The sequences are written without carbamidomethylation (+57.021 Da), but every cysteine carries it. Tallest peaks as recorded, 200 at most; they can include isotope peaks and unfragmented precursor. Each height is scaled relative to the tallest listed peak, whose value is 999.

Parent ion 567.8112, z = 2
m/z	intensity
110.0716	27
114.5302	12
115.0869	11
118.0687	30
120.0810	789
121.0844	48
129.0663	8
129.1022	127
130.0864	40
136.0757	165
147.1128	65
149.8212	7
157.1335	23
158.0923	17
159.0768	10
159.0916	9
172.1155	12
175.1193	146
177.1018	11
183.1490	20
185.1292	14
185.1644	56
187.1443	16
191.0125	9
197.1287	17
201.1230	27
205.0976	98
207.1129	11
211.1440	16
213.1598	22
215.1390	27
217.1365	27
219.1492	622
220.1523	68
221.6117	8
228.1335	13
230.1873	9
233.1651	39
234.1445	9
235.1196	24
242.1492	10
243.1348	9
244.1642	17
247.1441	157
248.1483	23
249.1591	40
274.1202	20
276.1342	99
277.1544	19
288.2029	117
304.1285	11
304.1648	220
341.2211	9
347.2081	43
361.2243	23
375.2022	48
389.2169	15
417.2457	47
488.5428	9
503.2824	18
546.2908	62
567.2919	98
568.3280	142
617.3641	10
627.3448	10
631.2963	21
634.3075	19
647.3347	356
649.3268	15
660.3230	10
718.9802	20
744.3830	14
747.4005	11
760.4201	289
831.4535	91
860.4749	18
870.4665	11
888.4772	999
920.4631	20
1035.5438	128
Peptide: VFGAITEELR [near certain, 99%]
PTMs: none; Calculated mass: 1133.6081 Da; Intensity explained: 77%; Bonds covered: 9 of 9; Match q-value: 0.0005
Ions assigned: 175.1193 [y1+], 288.2029 [y2+], 417.2457 [y3+], 546.2908 [y4+], 647.3347 [y5+], 760.4201 [y6+], 831.4535 [y7+], 888.4772 [y8+], 1035.5438 [y9+], 247.1441 [b2+], 304.1648 [b3+], 375.2022 [b4+], 158.0923 [y1-NH3+], 870.4665 [y8-H2O+], 219.1492 [a2+], 347.2081 [a4+], 129.0663 [int(GA)], 157.1335 [int(AI-CO)], 177.1018 [int(FG-CO)], 185.1292 [int(AI)], 187.1443 [int(IT-CO)], 197.1287 [int(IT-H2O)], 205.0976 [int(FG)], 215.1390 [int(IT)], 242.1492 [int(GAI)], 243.1348 [int(EL)], 276.1342 [int(FGA)], 389.2169 [int(FGAI)], 120.0810 [imm(F)], 121.0844 [imm(F) iso1], 220.1523 [a2+ iso1], 248.1483 [b2+ iso1]

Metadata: organism=Brachypodium distachyon. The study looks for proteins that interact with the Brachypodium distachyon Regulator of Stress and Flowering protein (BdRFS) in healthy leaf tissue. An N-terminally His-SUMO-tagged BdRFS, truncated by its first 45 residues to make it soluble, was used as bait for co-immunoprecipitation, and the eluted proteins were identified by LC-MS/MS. Sample details: material: leaf; health: healthy; extract: co-immunoprecipitation eluate, in-gel trypsin digest. Digestion was done with trypsin. Run on Q Exactive HF. Charge deconvolution was applied to those fragments whose charge was readable.